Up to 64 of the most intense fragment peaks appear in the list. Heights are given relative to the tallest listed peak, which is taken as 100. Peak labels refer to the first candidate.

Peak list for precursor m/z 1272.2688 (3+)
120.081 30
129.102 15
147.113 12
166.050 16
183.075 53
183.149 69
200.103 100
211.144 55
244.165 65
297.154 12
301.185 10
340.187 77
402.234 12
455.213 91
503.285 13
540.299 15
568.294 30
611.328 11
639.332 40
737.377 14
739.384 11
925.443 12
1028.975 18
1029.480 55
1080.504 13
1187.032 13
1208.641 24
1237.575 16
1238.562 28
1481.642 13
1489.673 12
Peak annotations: 147.113 (y1) | 244.165 (y2) | 402.234 (y4) | 503.285 (y5) | 737.377 (y7) | 455.213 (y8^2) | 1028.975 (y20^2) | 1187.032 (y23^2) | 200.103 (b2) | 297.154 (b3) | 925.443 (b9) | 129.102 (y1-H2O) | 183.075 (b2-NH3) | 183.149 (int. PL-CO) | 211.144 (int. PL) | 340.187 (int. PLE) | 568.294 (int. PLEDL) | 639.332 (int. PLEDLA) | 120.081 (immonium F)
Best match: AQPLEDLASFQELSQTPGHTEELANGAAD[Carbamidomethyl]SFTSAPK
Conf.: 0.10
Close rivals: AQPLEDLASFQELSQTPGH[Carbamidomethyl]TEELANGAADSFTSAPK (prob. 0.10); AQPLEDLASFQELSQTPGHTEE[Carbamidomethyl]LANGAADSFTSAPK (prob. 0.05); AQPLEDLASFQELSQTPGHTE[Carbamidomethyl]ELANGAADSFTSAPK (prob. 0.05)
Same sequence; the site is what is uncertain.
Observed mass: 3813.785 Da

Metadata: Sample: Homo sapiens. Conditions of this sample: strain: HEK293T; material: nuclear extract pull-down; extract: mononucleosome pull-down, in-gel digest; bait: H2AK119ub1 mononucleosome and unmodified H2A mononucleosome mixed. The proteins had been digested by trypsin. Instrument: Q Exactive; fragmentation: HCD.